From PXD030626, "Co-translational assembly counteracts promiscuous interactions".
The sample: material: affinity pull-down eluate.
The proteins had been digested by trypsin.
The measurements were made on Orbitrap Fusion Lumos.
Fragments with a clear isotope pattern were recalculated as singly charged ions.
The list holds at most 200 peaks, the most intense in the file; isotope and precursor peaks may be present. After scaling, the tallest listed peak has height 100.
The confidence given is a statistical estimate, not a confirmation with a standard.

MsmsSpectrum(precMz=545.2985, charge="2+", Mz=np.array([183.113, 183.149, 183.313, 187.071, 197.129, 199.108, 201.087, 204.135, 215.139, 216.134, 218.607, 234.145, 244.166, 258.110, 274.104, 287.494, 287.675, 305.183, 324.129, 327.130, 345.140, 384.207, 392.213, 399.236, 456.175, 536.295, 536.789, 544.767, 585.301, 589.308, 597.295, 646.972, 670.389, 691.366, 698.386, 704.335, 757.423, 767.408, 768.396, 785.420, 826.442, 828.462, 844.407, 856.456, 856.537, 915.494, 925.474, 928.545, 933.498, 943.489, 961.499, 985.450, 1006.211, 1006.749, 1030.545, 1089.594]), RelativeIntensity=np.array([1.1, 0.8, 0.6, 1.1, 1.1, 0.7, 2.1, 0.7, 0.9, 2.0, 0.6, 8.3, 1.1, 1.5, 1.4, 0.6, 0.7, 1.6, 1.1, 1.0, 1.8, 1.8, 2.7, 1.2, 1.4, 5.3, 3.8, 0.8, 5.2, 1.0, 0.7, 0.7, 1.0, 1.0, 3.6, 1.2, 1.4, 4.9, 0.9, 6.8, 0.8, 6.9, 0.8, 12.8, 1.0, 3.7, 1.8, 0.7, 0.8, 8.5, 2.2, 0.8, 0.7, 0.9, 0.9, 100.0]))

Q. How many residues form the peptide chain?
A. It contains 10 residues.

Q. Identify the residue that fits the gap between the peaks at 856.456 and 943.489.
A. Gap: 87.033 | Match: serine (S) | Residue mass: 87.032

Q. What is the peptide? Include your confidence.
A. RLEGELSASK, probability 0.99

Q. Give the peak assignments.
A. {"216.134": "y2-H2O", "234.145": "y2", "305.183": "y3", "384.207": "b7-H2O++", "392.213": "y4", "399.236": "b3", "536.295": "prec-H2O++", "536.789": "prec-NH3++", "585.301": "b5", "670.389": "a6", "691.366": "y7", "698.386": "b6", "757.423": "a7", "767.408": "b7-H2O", "768.396": "b7-NH3", "785.420": "b7", "828.462": "a8", "856.456": "b8", "915.494": "a9", "925.474": "b9-H2O", "933.498": "y9", "943.489": "b9", "1089.594": "prec"}

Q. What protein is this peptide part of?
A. Protein SGM1 (SGM1, P47166), residues 607 to 616.

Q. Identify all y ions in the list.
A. y2, y3, y4, y7 and y9.

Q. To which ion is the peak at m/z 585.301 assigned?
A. The peak at m/z 585.301 comes from b5, that is, the first 5 residues (RLEGE), charge 1+.

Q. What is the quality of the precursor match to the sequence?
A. Calculated m/z: 545.2986; error: -0.1 ppm.